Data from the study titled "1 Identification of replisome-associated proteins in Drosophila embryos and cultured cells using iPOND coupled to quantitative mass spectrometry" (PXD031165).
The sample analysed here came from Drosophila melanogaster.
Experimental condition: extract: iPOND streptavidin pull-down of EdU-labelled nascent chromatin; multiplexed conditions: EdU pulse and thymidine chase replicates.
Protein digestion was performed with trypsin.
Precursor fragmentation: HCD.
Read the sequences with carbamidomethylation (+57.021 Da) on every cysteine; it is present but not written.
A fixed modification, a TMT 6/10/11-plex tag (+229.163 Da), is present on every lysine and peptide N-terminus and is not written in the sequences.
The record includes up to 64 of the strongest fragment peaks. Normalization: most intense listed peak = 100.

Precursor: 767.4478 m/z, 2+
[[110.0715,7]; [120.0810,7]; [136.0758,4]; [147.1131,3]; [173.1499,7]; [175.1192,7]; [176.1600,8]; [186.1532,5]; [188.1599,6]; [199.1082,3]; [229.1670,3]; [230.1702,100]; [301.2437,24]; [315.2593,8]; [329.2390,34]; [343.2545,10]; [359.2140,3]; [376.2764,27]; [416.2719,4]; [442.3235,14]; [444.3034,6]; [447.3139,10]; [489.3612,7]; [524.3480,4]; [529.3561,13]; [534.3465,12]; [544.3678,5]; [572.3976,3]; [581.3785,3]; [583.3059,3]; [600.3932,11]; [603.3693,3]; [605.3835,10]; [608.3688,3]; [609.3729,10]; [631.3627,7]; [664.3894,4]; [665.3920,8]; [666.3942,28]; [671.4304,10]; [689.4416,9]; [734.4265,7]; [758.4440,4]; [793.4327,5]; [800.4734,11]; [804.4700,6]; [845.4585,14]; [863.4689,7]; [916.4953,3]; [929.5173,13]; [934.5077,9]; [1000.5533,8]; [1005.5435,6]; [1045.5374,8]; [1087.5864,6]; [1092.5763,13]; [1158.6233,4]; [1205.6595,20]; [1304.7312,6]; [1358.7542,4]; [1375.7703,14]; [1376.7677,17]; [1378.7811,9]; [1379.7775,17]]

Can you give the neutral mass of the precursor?
1532.881 Da, from (m/z − 1.00728) × 2.

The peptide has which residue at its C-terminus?
It is lysine (K).

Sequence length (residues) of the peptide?
Peptide length = 11 residues.

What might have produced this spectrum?
VLSAAEEASAK (confident, 99%)

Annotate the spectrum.
230.17 = tag ion | 301.24 = a(1) | 329.24 = b(1) | 376.28 = y(1) | 442.32 = b(2) | 447.31 = y(2) | 529.36 = b(3) | 534.35 = y(3) | 572.40 = a(4) | 600.39 = b(4) | 605.38 = y(4) | 671.43 = b(5) | 734.43 = y(5) | 758.44 = parent-H2O²⁺ | 800.47 = b(6) | 845.46 = y(6)-H2O | 863.47 = y(6) | 916.50 = y(7)-H2O | 929.52 = b(7) | 934.51 = y(7) | 1000.55 = b(8) | 1005.54 = y(8) | 1087.59 = b(9) | 1092.58 = y(9) | 1158.62 = b(10) | 1205.66 = y(10)

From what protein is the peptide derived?
Signal recognition particle receptor subunit alpha homolog (SrpRalpha, Q9U5L1), residues 113 to 123.

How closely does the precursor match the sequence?
With a calculated m/z of 767.4481, the error comes to -0.3 ppm.

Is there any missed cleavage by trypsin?
No.

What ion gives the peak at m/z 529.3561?
For m/z 529.3561, the assignment is b(3): the first 3 residues (VLS), charge 1+.